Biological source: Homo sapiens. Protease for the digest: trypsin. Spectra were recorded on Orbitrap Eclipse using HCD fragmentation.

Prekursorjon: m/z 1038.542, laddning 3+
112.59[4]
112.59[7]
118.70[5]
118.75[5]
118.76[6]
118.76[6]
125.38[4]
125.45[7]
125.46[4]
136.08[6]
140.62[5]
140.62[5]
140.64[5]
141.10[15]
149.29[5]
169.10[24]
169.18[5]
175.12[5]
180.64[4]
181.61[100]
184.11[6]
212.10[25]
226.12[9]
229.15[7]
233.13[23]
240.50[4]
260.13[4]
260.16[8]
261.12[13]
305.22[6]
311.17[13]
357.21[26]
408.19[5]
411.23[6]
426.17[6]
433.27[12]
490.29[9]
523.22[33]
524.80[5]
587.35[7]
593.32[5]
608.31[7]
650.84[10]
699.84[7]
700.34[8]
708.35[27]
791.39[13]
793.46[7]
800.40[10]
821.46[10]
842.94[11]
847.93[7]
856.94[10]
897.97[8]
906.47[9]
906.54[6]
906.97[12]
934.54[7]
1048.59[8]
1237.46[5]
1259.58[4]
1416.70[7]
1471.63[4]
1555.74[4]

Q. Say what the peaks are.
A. 260.16 (y3 +AGL); 357.21 (y4 +P); 433.27 (b1 +[TMTpro]-Q); 490.29 (b2 +G); 587.35 (b3 +P); 821.46 (b5 +PH); 411.23 (b5++); 934.54 (b6 +I); 1048.59 (b7 +N); 524.80 (b7++); 593.32 (b8++ +H); 650.84 (b9++ +D); 708.35 (b10++ +D); 800.40 (b12++ +PS); 856.94 (b13++ +L); 906.47 (b14++ +V); 699.84 (b10-NH3++); 791.39 (b12-H2O++); 847.93 (b13-H2O++); 793.46 (a5); 226.12 (internal PAG); 311.17 (internal VPN); 408.19 (internal PYF); 426.17 (internal YFD); 523.22 (internal PYFD); 136.08 (Y immonium); 305.22 (whole tag); 700.34 (b10-NH3++ M+1); 906.97 (b14++ M+1)

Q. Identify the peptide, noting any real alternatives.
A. [TMTpro]-QGPPHINHDDPSLVPNVPYFDLPAGL
Posterior probability: 0.99